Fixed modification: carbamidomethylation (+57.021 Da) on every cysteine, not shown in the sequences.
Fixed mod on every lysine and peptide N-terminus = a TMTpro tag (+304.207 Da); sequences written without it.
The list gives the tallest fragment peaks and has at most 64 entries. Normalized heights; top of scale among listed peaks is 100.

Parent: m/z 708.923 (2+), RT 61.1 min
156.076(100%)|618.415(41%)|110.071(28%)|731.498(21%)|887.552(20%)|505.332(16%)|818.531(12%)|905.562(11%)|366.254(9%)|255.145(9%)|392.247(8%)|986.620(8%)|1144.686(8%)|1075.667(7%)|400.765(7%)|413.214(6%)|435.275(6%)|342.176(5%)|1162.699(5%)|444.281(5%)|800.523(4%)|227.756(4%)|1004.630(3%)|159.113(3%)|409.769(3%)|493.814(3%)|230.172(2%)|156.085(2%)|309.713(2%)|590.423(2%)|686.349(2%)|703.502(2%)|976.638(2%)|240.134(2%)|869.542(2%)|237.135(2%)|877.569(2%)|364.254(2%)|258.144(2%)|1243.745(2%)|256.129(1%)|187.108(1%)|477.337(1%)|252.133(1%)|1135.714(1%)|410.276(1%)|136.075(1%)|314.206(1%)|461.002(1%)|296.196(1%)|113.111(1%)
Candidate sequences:
* SILISSVASVH: almost certain
Chemical formula: C57[13C]7H110N14[15N]2O19; Share of listed intensity explained: 86%; Backbone bonds with an ion: 10 of 10; Protein's organism: Homo sapiens; Measured neutral mass: 1415.831 Da; Residues the ladder does not order: none
Peak labels: 156.08 (y1) | 618.42 (b3) | 110.07 (immonium H) | 731.50 (b4) | 887.55 (b6-H2O) | 505.33 (b2) | 818.53 (b5) | 905.56 (b6) | 255.15 (y2) | 392.25 (b1) | 986.62 (b7-H2O) | 1144.69 (b9-H2O) | 1075.67 (b8) | 413.21 (y4) | 342.18 (y3) | 1162.70 (b9) | 800.52 (b5-H2O) | 1004.63 (b7) | 159.11 (internal SV-CO) | 590.42 (a3) | 686.35 (y7) | 703.50 (a4) | 976.64 (a7) | 240.13 (internal SVA-H2O) | 237.14 (y2-H2O) | 877.57 (a6) | 364.25 (a1) | 258.14 (internal SVA) | 187.11 (internal SV) | 477.34 (a2) | 314.21 (internal LIS) | 296.20 (internal LIS-H2O)

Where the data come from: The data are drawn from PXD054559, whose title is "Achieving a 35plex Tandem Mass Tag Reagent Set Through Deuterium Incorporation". Sample: Homo sapiens. The proteins were cleaved with trypsin. Ions fragmented via HCD.